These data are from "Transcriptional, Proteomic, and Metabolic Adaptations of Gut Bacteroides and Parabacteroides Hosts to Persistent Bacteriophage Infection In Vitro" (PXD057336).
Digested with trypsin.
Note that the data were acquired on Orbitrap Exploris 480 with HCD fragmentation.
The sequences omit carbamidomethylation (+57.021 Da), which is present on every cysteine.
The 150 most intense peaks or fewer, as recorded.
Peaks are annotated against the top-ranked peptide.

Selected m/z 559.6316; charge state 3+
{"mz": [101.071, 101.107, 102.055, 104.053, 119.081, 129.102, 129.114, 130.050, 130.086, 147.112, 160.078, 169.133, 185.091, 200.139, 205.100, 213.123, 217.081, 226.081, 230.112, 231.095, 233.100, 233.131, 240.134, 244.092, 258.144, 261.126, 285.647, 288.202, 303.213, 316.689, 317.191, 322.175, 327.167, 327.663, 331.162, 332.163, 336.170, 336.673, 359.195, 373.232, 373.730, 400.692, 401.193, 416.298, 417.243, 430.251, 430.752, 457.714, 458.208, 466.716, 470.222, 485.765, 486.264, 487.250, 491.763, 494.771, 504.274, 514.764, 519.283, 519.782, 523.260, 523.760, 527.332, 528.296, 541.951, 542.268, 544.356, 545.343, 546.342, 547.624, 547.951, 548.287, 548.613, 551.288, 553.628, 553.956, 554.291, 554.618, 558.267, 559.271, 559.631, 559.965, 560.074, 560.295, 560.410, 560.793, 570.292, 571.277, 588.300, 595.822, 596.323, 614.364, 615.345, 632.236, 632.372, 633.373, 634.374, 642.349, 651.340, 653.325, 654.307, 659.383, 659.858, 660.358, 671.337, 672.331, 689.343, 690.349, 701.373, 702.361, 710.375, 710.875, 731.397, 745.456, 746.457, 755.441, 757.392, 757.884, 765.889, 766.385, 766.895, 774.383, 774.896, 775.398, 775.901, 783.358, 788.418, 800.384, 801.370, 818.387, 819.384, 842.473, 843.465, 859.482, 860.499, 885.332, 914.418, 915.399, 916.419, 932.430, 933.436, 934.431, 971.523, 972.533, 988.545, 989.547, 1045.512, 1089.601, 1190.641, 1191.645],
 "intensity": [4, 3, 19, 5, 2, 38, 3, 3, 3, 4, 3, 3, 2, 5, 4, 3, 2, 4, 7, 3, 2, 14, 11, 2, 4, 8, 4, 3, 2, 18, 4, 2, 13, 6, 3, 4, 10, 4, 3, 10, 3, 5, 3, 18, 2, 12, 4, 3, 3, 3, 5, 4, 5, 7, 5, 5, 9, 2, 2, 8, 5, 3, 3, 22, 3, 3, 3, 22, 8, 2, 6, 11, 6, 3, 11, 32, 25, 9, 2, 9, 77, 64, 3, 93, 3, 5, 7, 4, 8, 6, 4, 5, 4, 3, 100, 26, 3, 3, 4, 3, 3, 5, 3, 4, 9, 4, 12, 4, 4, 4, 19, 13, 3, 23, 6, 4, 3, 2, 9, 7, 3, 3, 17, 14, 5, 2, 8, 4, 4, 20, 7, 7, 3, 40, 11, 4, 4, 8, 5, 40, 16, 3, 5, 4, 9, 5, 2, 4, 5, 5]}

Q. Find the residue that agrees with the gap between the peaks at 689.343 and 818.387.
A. For a gap of 129.044, the match is glutamate (E), with residue mass 129.043.

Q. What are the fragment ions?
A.
* 147.112 = y1 +K
* 303.213 = y2 +R
* 416.298 = y3 +L
* 545.343 = y4 +E
* 632.372 = y5 +S
* 316.689 = y5^2
* 745.456 = y6 +L
* 373.232 = y6^2
* 430.251 = y7^2 +N
* 988.545 = y8 +E
* 494.771 = y8^2
* 1089.601 = y9 +T
* 1190.641 = y10 +T
* 595.822 = y10^2
* 659.858 = y11^2 +Q
* 710.375 = y12^2 +T
* 774.896 = y13^2 +E
* 258.144 = b2 +KE
* 359.195 = b3 +T
* 487.250 = b4 +Q
* 588.300 = b5 +T
* 689.343 = b6 +T
* 818.387 = b7 +E
* 932.430 = b8 +N
* 466.716 = b8^2
* 1045.512 = b9 +L
* 523.260 = b9^2
* 765.889 = b13^2
* 129.102 = y1-H2O
* 130.086 = y1-NH3
* 200.139 = y3-NH3^2
* 527.332 = y4-H2O
* 614.364 = y5-H2O
* 615.345 = y5-NH3
* 842.473 = y7-NH3
* 971.523 = y8-NH3
* 485.765 = y8-H2O^2
* 486.264 = y8-NH3^2
* 651.340 = y11-NH3^2
* 701.373 = y12-H2O^2
* 240.134 = b2-H2O
* 470.222 = b4-NH3
* 570.292 = b5-H2O
* 571.277 = b5-NH3
* 285.647 = b5-H2O^2
* 671.337 = b6-H2O
* 336.170 = b6-H2O^2
* 800.384 = b7-H2O
* 801.370 = b7-NH3
* 400.692 = b7-H2O^2
* 914.418 = b8-H2O
* 915.399 = b8-NH3
* 457.714 = b8-H2O^2
* 458.208 = b8-NH3^2
* 101.107 = a1
* 553.628 = precursor-H2O^3
* 553.956 = precursor-NH3^3
* 559.631 = precursor^3
* 217.081 = internal SE
* 226.081 = internal EN-H2O
* 230.112 = internal TQ
* 231.095 = internal ET
* 244.092 = internal EN
* 331.162 = internal TQT
* 101.071 = Q immonium
* 102.055 = E immonium
* 129.114 = R immonium
* 317.191 = y5^2 13C
* 336.673 = b6-H2O^2 13C
* 373.730 = y6^2 13C
* 401.193 = b7-H2O^2 13C
* 430.752 = y7^2 13C
* 523.760 = b9^2 13C
* 546.342 = y4 13C
* 554.291 = precursor-NH3^3 13C
* 559.965 = precursor^3 13C
* 560.295 = precursor^3 13C2
* 596.323 = y10^2 13C
* 633.373 = y5 13C
* 634.374 = y5 13C2
* 660.358 = y11^2 13C
* 690.349 = b6 13C
* 710.875 = y12^2 13C
* 746.457 = y6 13C
* 766.385 = b13^2 13C
* 775.398 = y13^2 13C
* 775.901 = y13^2 13C2
* 819.384 = b7 13C
* 933.436 = b8 13C
* 934.431 = b8 13C2
* 972.533 = y8-NH3 13C
* 989.547 = y8 13C
* 1191.645 = y10 13C

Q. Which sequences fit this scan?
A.
- KETQTTENLSELRK [99%]

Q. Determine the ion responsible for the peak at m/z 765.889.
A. m/z 765.889 corresponds to b13^2, i.e. the first 13 residues (KETQTTENLSELR), charge 2+.

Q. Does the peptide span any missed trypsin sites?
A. No cut occurred after K1 and R13, so the count is 2.